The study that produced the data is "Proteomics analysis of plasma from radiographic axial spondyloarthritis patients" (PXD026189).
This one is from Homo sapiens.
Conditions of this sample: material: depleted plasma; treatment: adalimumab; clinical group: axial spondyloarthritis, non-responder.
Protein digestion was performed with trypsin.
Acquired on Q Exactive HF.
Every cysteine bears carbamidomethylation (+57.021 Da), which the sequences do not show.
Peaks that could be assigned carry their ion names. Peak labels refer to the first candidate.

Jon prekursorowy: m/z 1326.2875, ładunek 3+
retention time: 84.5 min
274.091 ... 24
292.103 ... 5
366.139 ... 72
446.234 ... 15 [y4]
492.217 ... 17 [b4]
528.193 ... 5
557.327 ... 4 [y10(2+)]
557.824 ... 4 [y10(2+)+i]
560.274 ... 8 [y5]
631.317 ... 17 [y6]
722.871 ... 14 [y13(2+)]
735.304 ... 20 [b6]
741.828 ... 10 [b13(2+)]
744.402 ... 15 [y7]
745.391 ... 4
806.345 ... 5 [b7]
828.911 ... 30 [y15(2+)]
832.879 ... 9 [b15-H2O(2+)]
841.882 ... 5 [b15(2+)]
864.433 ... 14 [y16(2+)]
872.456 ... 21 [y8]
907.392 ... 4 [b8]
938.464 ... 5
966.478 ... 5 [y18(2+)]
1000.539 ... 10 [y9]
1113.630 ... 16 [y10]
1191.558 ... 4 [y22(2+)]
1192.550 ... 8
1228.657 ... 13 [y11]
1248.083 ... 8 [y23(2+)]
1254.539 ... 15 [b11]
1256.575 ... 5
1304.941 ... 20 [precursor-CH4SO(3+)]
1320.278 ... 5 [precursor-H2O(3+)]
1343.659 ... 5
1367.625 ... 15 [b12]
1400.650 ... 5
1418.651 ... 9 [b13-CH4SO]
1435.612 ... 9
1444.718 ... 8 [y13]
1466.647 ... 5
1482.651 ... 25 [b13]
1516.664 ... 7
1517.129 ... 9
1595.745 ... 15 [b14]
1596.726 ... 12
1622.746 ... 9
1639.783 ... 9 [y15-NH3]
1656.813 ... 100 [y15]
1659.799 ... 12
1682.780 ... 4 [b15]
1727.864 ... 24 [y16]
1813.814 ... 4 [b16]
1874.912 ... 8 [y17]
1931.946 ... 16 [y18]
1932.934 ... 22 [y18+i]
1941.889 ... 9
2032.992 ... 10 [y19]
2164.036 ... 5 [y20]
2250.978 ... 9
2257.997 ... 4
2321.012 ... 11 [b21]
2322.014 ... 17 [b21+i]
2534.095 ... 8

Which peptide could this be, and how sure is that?
YRGDQDATM[+15.9949]SILDISMMTGFAPDTDDLKQLANGVDR, high, 99%

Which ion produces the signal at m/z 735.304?
The peak at m/z 735.304 comes from b6, that is, the first 6 residues (YRGDQD), charge 1+.

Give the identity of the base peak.
The ion observed at m/z 1656.813 is y15. It represents the last 15 residues (PDTDDLKQLANGVDR), charge 1+.

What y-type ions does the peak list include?
y4, y5, y6, y7, y8, y9, y10, y11, y13, y15, y16, y17, y18, y19, y20, y22 and y23.